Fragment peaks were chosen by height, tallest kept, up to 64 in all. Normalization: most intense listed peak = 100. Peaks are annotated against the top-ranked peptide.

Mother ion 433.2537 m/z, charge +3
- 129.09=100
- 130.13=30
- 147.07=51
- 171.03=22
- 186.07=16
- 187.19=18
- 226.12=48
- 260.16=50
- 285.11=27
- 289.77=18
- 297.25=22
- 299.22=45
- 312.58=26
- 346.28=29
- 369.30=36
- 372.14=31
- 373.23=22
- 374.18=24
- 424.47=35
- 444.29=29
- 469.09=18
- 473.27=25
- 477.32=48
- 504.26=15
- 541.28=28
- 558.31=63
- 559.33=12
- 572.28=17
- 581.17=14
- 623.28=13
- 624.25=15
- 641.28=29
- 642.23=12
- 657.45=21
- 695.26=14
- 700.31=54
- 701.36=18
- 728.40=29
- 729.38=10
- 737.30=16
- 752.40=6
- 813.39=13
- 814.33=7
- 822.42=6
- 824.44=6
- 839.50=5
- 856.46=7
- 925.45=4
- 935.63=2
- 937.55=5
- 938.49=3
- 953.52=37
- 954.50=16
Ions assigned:
m/z 147.07: y1
m/z 260.16: y2
m/z 373.23: y3
m/z 187.19: y3 2+
m/z 444.29: y4
m/z 558.31: y5
m/z 657.45: y6
m/z 728.40: y7
m/z 856.46: y8
m/z 953.52: y9
m/z 477.32: y9 2+
m/z 641.28: b6
m/z 925.45: b9
m/z 129.09: y1-H2O
m/z 839.50: y8-NH3
m/z 623.28: b6-H2O
m/z 624.25: b6-NH3
m/z 312.58: b6-NH3 2+ or b6-H2O 2+
m/z 541.28: y10 2+ or y5-NH3
m/z 559.33: y5 13C
m/z 642.23: b6 13C
m/z 729.38: y7 13C
m/z 954.50: y9 13C
Top candidate: TDKPQAVNALLK, almost certain, 99%
Mods: none; Explained intensity: 51%; Cleavages seen: 9 of 11; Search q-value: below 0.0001; Measured neutral mass: 1296.739 Da; Order not fixed by the main ion series: T1-K3

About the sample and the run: Enzyme used for proteolysis: trypsin. The measurements used Orbitrap Fusion as the mass spectrometer and HCD for fragmentation. Expect fragment mass errors of up to 0.5 m/z.